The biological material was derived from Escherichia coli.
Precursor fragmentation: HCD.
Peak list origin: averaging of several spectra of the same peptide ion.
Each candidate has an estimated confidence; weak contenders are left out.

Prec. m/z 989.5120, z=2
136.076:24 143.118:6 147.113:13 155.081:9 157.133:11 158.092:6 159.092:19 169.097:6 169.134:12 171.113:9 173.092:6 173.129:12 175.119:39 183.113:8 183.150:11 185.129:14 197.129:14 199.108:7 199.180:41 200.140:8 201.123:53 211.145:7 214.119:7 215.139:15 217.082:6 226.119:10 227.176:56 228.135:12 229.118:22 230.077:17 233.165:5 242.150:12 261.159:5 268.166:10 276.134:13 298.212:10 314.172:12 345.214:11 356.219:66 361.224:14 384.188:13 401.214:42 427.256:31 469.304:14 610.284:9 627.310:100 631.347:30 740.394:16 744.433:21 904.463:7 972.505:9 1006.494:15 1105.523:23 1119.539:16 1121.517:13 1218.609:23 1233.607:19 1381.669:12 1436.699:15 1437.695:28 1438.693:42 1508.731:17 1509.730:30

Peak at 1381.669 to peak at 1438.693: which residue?
For a gap of 57.024, the match is glycine (G), with residue mass 57.021.

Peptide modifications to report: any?
Yes. Modification(s): oxidation on L8.

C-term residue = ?
Arginine (R).

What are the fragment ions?
136.076 (Y immonium); 157.133 (internal-LA-CO); 158.092 (y1-NH3); 175.119 (y1); 183.150 (internal-IP-CO); 185.129 (internal-LA); 199.180 (a2); 211.145 (internal-IP); 227.176 (b2); 242.150 (internal-LAG); 276.134 (internal-AGF); 314.172 (internal-ELA); 356.219 (b3); 384.188 (y3-NH3); 401.214 (y3); 427.256 (internal-LELA); 469.304 (b4); 610.284 (y5-NH3); 627.310 (y5); 740.394 (y6); 744.433 (b7); 1105.523 (y9); 1381.669 (y11); 1438.693 (y12); 1509.730 (y13)

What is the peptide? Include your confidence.
ILELAGFL[Oxidation]DSYIPEPER, near certain

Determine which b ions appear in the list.
b2, b3, b4 and b7.

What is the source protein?
Elongation factor Tu 2 (tufB, P0CE48), residues 189 to 205; number of other genes with the same peptide: 1.

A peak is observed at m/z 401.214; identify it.
m/z 401.214 = y3; the last 3 residues (PER), charge 1+.